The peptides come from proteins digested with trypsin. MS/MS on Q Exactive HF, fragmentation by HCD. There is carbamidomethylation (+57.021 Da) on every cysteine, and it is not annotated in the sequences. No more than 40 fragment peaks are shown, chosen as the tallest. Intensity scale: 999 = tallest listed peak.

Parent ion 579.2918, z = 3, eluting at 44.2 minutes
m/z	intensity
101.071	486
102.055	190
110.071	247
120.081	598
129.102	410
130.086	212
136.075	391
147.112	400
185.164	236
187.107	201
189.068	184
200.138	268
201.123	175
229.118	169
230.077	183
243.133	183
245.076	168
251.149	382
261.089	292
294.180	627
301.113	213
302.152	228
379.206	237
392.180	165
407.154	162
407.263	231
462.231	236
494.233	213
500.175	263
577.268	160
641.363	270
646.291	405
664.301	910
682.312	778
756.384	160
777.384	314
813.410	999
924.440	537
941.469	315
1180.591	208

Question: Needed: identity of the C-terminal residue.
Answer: Lysine, i.e. K.

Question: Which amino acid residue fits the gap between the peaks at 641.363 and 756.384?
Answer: Subtraction gives 115.021, which matches the residue mass of aspartate (D) (115.027).

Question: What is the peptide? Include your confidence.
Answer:
#1 IHQDTSIQGDSFIFK	99%

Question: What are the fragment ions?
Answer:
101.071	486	imm. Q
102.055	190	?
110.071	247	imm. H
120.081	598	imm. F
129.102	410	y1-18
130.086	212	y1-17
136.075	391	?
147.112	400	y1
185.164	236	?
187.107	201	?
189.068	184	?
200.138	268	?
201.123	175	int(SI)
229.118	169	?
230.077	183	?
243.133	183	?
245.076	168	?
251.149	382	b2
261.089	292	?
294.180	627	y2
301.113	213	int(QGD)
302.152	228	?
379.206	237	b3
392.180	165	?
407.154	162	int(GDSF)
407.263	231	y3
462.231	236	b8^2
494.233	213	b4
500.175	263	?
577.268	160	b5-18
641.363	270	y5
646.291	405	?
664.301	910	b6-18
682.312	778	b6
756.384	160	y6
777.384	314	b7-18
813.410	999	y7
924.440	537	y8-17
941.469	315	y8
1180.591	208	?

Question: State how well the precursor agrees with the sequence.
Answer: Theory gives m/z 579.2932; the error is then -2.4 ppm.